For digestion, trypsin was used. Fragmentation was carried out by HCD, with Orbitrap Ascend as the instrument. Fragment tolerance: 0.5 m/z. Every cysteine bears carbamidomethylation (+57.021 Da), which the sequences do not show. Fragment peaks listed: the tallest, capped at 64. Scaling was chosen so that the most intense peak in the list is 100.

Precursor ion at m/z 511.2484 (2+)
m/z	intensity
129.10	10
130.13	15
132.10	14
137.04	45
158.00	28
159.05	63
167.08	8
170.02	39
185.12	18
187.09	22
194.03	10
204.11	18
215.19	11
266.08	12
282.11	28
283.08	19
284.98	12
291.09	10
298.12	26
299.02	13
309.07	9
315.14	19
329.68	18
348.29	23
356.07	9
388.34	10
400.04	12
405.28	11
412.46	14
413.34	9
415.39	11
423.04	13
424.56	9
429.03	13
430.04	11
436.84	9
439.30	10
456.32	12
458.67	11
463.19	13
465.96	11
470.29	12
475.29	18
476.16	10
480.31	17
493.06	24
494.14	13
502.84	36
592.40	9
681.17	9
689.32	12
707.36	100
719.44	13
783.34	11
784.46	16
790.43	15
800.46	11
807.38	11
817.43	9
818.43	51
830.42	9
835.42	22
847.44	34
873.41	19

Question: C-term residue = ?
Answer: Lysine, written K.

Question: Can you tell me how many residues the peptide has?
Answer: A total of 8 residues.

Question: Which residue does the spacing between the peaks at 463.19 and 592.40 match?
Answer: The gap amounts to 129.21; the matching residue is glutamate (E) at residue mass 129.04.

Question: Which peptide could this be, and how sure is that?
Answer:
#1 WQDEDGK[+8.0142]K[+8.0142] | confident, 99%

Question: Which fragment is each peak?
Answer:
| m/z | ion |
|---|---|
| 707.36 | y6 |
| 818.43 | y7-NH3 |
| 137.04 | y1-H2O |
| 298.12 | b2-NH3 |
| 348.29 | y3 |
| 835.42 | y7 |
| 315.14 | b2 |
| 463.19 | y4 |
| 291.09 | y2 |
| 592.40 | y5 |

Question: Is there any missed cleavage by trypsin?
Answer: Zero missed sites.

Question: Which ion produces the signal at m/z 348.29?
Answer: That peak, m/z 348.29, is y3: the last 3 residues (GKK), charge 1+.